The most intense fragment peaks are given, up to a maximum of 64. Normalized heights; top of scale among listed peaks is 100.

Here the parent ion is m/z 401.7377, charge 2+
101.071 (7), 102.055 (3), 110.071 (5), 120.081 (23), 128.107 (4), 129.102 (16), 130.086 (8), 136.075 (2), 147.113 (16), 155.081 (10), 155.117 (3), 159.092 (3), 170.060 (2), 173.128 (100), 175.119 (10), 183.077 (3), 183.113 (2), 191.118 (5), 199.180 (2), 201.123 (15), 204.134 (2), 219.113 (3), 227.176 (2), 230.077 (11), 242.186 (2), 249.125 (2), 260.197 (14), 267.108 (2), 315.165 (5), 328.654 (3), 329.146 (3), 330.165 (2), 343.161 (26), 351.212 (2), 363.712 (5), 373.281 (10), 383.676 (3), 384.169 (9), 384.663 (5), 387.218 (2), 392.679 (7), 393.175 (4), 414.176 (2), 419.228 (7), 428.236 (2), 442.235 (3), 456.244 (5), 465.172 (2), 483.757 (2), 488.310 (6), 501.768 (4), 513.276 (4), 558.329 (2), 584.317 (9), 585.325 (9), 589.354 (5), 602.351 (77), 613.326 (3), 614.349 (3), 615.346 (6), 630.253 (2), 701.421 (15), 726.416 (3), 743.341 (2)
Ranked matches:
1. TVNDLLK, probability 0.99
Formula: C35H63N9O12; Calculated monoisotopic mass: 801.4596 Da; Matched intensity: 65%; Bonds covered: 6 of 6; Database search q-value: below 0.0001; Protein: DUF4301 domain-containing protein (Celly_1009, F0RE76); Location: 500-506; Protein's organism: Cellulophaga lytica; Order not shown by the fragments: none
Assignments:
| m/z | ion |
|---|---|
| 129.102 | y1-H2O |
| 130.086 | y1-NH3 |
| 147.113 | y1 |
| 173.128 | a2 |
| 183.113 | b2-H2O |
| 199.180 | int LL-CO |
| 201.123 | b2 |
| 227.176 | int LL |
| 230.077 | int ND |
| 242.186 | y2-H2O |
| 260.197 | y2 |
| 315.165 | b3 |
| 329.146 | int VND |
| 343.161 | int NDL |
| 351.212 | y6++ |
| 373.281 | y3 |
| 456.244 | int NDLL |
| 488.310 | y4 |
| 585.325 | y5-NH3 |
| 602.351 | y5 |
| 701.421 | y6 |

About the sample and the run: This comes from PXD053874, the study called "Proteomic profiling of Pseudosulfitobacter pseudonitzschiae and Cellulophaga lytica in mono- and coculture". Organisms in this study: Cellulophaga lytica and Pseudosulfitobacter pseudonitzschiae. Experimental condition: material: cells from agar colonies; medium: RMAR agar (1.2% agar). Enzymatic digestion was performed using trypsin. Acquisition: HCD on Orbitrap Exploris 480.